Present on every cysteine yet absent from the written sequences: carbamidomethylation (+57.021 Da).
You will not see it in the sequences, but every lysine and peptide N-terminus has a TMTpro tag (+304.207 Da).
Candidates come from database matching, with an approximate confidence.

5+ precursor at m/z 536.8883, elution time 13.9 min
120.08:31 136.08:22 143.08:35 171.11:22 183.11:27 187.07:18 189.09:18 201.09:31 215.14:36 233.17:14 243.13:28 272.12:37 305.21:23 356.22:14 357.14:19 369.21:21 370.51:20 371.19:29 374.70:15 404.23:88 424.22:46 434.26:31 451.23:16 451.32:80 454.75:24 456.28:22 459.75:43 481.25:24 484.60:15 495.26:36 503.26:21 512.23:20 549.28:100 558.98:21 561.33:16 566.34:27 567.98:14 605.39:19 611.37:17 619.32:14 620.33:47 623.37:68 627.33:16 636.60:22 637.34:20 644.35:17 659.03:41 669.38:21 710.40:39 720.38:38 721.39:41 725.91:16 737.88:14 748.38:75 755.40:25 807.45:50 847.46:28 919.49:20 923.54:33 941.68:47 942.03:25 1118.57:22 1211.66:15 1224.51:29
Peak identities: 451.32 [y1] | 566.34 [y2] | 623.37 [y3] | 710.40 [y4] | 807.45 [y5] | 404.23 [y5++] | 454.75 [y6++] | 434.26 [b1] | 549.28 [b2] | 620.33 [b3] | 748.38 [b4] | 847.46 [b5] | 1118.57 [b8] | 503.26 [y7-H2O++] | 720.38 [a4] | 272.12 [AAE internal] | 356.22 [EIL internal] | 357.14 [PSGD internal]
Putative peptide: EDAQVAAEILEIADTPSGDK
Probability correct: 99%
Modified residues: only the fixed ones | Elemental formula: C103[13C]14H192N24[15N]4O42 | Theoretical neutral mass: 2679.4100 Da | Mass error: -1.8 ppm | Explained intensity: 42% | Organism: Homo sapiens | Observed mass: 2679.405 Da

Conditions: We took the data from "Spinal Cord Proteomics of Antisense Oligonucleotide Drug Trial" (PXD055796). The sample was obtained from Homo sapiens. Sample conditions: run type: fraction series; material: spinal cord tissue; extract: high-pH reversed-phase peptide fraction; fraction: 49. The peptides come from proteins digested with trypsin. The measurements used Orbitrap Astral as the mass spectrometer and HCD for fragmentation.